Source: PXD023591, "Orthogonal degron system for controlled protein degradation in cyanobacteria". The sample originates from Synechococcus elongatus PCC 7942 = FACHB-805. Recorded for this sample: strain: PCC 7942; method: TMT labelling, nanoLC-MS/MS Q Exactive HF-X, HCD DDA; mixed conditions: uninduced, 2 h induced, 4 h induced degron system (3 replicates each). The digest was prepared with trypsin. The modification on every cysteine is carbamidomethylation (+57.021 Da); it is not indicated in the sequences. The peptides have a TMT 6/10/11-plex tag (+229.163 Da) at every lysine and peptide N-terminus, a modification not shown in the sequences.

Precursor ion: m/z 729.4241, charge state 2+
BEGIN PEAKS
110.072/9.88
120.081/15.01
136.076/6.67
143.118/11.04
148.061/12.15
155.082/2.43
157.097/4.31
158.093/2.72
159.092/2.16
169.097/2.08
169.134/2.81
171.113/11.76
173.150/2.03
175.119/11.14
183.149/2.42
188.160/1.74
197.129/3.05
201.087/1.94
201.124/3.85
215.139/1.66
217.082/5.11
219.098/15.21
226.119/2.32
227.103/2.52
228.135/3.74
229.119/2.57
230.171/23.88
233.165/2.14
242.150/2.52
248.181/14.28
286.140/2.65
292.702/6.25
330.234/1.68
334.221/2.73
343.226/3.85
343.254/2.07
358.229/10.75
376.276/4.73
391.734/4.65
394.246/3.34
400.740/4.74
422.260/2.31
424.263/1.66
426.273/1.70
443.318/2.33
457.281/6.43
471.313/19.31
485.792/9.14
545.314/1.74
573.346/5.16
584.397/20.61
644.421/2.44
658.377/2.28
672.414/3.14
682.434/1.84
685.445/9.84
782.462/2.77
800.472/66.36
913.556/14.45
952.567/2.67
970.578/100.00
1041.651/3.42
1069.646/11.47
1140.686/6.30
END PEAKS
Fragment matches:
* 970.578 = b7
* 800.472 = b5
* 230.171 = tag ion
* 584.397 = b3
* 471.313 = b2
* 219.098 = y2
* 913.556 = b6
* 148.061 = y1
* 171.113 = int. LG
* 1069.646 = b8
* 143.118 = int. LG-CO
* 358.229 = b1
* 685.445 = b4
* 1140.686 = b9
* 217.082 = int. TD
* 157.097 = int. GV
* 201.124 = int. DL-CO
* 228.135 = int. GVA
* 1041.651 = a8
* 197.129 = int. LT-H2O
* 782.462 = b5-H2O
* 952.567 = b7-H2O
* 286.140 = int. DLG
* 229.119 = int. DL
* 242.150 = int. AVA
* 443.318 = a2
* 658.377 = y7
* 201.087 = y2-H2O
* 330.234 = a1
* 215.139 = int. LT
Best hit: QILTDLGVAVAE (confidence 0.99)
Modified residues: only the fixed ones | Formula: C62[13C]4H113N14[15N]O21 | Calculated monoisotopic mass: 1456.8340 Da | Matched intensity: 72% | Bonds covered: 11 of 11 | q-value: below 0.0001 | Source protein: thioredoxin-dependent peroxiredoxin (Synpcc7942_1806, Q31M83) | Residues: 146-157